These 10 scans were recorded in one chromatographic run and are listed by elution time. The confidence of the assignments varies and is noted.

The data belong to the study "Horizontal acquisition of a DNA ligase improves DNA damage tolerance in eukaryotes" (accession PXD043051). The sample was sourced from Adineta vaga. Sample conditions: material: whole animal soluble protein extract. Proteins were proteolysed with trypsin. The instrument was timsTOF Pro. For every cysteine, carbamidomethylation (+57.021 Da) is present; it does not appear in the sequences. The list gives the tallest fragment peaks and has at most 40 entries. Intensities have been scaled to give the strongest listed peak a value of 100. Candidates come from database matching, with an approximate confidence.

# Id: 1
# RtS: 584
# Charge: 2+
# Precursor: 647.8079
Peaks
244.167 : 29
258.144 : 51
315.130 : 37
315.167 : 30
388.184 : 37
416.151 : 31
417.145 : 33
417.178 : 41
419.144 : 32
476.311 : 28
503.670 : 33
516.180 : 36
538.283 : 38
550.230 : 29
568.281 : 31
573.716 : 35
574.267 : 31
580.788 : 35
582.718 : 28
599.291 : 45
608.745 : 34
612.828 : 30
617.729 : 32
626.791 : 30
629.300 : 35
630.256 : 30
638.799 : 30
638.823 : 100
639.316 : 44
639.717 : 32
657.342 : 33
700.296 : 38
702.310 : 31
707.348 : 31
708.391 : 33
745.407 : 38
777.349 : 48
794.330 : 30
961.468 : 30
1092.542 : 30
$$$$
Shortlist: unassigned

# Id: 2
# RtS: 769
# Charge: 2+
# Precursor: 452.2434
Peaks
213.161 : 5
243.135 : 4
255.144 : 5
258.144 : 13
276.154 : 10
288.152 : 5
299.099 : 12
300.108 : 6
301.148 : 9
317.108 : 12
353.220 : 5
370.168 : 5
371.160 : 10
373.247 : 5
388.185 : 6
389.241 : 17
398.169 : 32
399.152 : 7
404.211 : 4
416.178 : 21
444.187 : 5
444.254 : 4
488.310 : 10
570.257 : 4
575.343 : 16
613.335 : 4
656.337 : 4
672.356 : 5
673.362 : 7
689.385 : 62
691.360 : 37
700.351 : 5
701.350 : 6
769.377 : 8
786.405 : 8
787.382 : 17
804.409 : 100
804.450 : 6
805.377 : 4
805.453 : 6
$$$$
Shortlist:
#1 VDNSVIEK [99%]
Mods: none | Formula: C38H66N10O15
Assignments: internal VI = 213.161, internal IE = 243.135, y2-H2O = 258.144, y2 = 276.154, internal DNS-H2O = 299.099, a3 = 301.148, internal DNS = 317.108, a4 = 388.185, y3 = 389.241, b4-H2O = 398.169, b4-NH3 = 399.152, b4 = 416.178, y4 = 488.310, y5 = 575.343, y6-NH3 = 672.356, y6 = 689.385, y7-H2O = 786.405, y7-NH3 = 787.382, y7 = 804.409

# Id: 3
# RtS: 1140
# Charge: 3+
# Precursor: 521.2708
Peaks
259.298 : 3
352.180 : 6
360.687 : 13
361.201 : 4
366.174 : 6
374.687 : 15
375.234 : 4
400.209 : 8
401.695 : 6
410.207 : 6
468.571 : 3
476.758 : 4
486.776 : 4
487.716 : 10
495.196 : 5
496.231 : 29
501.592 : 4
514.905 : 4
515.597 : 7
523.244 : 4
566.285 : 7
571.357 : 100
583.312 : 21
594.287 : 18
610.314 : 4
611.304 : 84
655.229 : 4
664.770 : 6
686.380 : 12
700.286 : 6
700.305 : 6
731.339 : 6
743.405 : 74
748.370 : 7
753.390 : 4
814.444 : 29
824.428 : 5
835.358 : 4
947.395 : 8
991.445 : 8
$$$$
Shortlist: unidentified

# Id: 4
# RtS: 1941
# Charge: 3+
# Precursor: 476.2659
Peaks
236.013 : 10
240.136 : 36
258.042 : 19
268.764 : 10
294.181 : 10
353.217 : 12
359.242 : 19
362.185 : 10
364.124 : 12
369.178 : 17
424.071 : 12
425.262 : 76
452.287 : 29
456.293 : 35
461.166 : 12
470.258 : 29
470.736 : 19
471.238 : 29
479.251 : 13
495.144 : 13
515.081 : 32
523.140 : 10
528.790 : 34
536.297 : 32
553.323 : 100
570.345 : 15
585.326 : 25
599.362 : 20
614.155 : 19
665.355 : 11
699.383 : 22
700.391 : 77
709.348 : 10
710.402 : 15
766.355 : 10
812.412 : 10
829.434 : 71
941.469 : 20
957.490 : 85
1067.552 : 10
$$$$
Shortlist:
#1 EKLVQEFQHLR [65%]
#2 EKIVQEFQHLR [30%]
The sequence fits with Ile and with Leu.
Assignments (first sequence): b2-H2O = 240.136, b3-H2O = 353.217, y3 = 425.262, b4-H2O = 452.287, parent-H2O^3+ = 470.258, y7-NH3^2+ = 470.736, y7^2+ = 479.251, y8^2+ = 528.790, y4-NH3 = 536.297, y4 = 553.323, y9^2+ = 585.326, y5 = 700.391, y6-NH3 = 812.412, y6 = 829.434, y7 = 957.490

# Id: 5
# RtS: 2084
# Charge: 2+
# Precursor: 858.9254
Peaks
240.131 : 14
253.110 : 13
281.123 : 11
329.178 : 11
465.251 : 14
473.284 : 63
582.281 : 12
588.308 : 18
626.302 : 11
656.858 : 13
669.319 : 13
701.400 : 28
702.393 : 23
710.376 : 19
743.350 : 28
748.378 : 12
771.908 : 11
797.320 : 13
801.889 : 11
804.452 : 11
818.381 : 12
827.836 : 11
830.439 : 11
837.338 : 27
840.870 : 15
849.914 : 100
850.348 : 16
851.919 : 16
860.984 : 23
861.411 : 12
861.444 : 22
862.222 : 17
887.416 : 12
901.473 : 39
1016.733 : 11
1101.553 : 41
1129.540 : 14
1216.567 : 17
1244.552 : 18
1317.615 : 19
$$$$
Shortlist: none found

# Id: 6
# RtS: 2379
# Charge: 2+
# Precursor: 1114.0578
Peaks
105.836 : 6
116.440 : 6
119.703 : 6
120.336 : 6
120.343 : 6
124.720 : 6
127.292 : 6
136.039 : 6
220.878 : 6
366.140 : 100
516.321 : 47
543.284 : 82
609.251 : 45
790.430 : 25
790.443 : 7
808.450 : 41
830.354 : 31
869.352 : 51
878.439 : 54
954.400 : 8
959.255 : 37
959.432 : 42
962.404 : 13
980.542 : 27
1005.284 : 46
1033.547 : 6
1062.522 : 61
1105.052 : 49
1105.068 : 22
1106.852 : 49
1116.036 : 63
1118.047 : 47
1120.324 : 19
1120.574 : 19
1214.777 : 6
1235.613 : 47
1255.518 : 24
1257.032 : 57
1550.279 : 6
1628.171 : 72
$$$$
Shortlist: no peptide assigned

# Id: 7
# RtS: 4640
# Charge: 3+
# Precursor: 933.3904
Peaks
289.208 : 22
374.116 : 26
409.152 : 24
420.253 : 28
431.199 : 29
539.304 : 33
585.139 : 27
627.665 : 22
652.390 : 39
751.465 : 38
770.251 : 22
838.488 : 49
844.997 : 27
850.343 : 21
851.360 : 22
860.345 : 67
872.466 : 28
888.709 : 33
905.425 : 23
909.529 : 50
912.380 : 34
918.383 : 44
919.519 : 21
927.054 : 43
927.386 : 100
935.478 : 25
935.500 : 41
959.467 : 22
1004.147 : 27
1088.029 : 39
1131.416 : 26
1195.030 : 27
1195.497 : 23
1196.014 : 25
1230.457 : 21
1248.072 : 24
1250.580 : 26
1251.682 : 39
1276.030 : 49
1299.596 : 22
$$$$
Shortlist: not identified

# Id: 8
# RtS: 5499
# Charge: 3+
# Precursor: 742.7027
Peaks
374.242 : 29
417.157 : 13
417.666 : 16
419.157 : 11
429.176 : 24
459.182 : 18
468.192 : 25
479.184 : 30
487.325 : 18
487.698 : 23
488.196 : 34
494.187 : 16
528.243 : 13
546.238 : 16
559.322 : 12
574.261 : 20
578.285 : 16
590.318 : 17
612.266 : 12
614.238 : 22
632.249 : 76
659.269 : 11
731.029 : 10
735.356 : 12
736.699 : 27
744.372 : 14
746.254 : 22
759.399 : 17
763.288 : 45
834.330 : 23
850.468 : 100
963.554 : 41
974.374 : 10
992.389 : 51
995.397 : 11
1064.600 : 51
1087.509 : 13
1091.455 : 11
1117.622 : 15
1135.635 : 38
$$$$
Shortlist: no reliable match

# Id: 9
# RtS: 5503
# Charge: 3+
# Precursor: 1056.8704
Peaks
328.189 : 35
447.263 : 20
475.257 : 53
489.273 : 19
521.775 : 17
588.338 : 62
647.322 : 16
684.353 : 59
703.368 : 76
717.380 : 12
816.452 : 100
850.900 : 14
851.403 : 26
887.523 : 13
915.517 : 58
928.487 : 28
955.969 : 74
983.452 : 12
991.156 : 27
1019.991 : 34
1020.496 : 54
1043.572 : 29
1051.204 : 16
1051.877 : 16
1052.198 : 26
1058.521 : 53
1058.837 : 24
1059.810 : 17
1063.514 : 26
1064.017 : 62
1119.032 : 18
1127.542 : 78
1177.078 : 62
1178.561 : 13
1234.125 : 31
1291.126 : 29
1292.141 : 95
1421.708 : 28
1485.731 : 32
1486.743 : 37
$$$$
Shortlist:
#1 DRQITISASYLELYKDDIIDLLDVNDK [25%]
Assignments: internal LDV = 328.189, y4 = 475.257, y6 = 703.368, y7 = 816.452, parent-NH3^3+ = 1051.204, b20^2+ = 1177.078

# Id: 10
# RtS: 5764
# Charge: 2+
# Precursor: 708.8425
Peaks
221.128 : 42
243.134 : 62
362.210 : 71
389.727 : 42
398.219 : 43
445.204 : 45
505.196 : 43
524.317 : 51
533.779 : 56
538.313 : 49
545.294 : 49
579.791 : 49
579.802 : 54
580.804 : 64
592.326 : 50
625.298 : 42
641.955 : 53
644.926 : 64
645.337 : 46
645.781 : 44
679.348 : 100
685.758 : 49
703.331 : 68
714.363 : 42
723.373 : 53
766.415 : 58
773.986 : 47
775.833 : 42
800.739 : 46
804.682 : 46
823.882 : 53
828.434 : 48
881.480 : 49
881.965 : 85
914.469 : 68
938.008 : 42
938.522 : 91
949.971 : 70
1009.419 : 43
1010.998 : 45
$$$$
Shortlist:
#1 (-17.03)-QFPFSFGDYVVK [45%]
Assignments: y10^2+ = 579.791, y8 = 914.469